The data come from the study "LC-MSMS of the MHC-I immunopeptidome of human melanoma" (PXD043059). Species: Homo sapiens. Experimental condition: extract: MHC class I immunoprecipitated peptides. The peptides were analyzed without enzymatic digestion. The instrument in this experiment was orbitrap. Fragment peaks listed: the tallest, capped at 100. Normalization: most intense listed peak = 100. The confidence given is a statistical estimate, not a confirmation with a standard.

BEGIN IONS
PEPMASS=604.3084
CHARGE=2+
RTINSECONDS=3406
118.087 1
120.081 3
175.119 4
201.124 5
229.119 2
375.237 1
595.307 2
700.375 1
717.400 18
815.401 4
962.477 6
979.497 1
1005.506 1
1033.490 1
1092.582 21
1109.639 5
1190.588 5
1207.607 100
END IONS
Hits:
  DLFDGRESLR (99%)
Modified residues: none | Chemical formula: C51H82N16O18 | Monoisotopic mass: 1206.5993 Da | Matched intensity: 94% | Backbone bonds with an ion: 5 of 9 | Protein match: Lysosomal thioesterase PPT2 (PPT2, Q9UMR5) | Position in protein: 72-81 | Observed mass: 1206.602 Da | Residues whose order the peaks leave open: F3-D4, G5-E7, S8-L9
Ion assignments:
p: 1207.61
y9: 1092.58
y6: 717.40
y8-NH3: 962.48
a2: 201.12
y1: 175.12
y7-NH3: 815.40
imm(F): 120.08
b2: 229.12
p-H2O²⁺: 595.31
y6-NH3: 700.38
b9: 1033.49
a9: 1005.51
y8: 979.50
y3: 375.24